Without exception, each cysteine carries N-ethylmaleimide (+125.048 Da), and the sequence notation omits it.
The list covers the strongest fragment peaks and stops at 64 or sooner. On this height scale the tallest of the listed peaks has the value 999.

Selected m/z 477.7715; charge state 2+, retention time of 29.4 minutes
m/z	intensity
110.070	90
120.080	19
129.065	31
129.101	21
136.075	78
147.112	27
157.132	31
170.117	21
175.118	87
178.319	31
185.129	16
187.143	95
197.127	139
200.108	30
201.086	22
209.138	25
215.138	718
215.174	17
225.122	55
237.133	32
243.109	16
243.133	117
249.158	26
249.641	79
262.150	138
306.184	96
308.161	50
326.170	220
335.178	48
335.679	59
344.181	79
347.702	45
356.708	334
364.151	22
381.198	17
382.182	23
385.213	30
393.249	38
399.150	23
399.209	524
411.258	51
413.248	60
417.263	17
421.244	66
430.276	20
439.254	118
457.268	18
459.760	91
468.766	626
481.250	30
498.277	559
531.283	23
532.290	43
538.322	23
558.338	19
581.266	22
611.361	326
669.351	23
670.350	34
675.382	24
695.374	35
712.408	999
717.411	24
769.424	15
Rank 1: EITLVHSR (confidence 99%)
Chemical formula: C41H71N13O13
Theoretical neutral mass: 953.5294 Da
Error: -1.0 ppm
Intensity explained: 80%
Bonds covered: 7 of 7
Precursor neutral mass: 953.528 Da
Interpreted peaks:
mz,ion
175.118,y1
262.150,y2
399.209,y3
498.277,y4
249.641,y4++
611.361,y5
306.184,y5++
712.408,y6
356.708,y6++
413.248,y7++
243.133,b2
344.181,b3
457.268,b4
381.198,y3-H2O
382.182,y3-NH3
481.250,y4-NH3
695.374,y6-NH3
347.702,y6-H2O++
225.122,b2-H2O
326.170,b3-H2O
439.254,b4-H2O
538.322,b5-H2O
675.382,b6-H2O
215.138,a2
468.766,precursor-H2O++
209.138,int. VH-CO
237.133,int. VH
110.070,immonium H

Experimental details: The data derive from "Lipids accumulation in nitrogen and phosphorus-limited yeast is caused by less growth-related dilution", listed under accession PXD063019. The study's record names Yarrowia lipolytica and Rhodotorula toruloides. Conditions of this sample: strain: IFO0880; material: cells; method: label-free data-dependent acquisition, Orbitrap Fusion Lumos. The sample was digested using trypsin. The spectra were recorded with HCD fragmentation.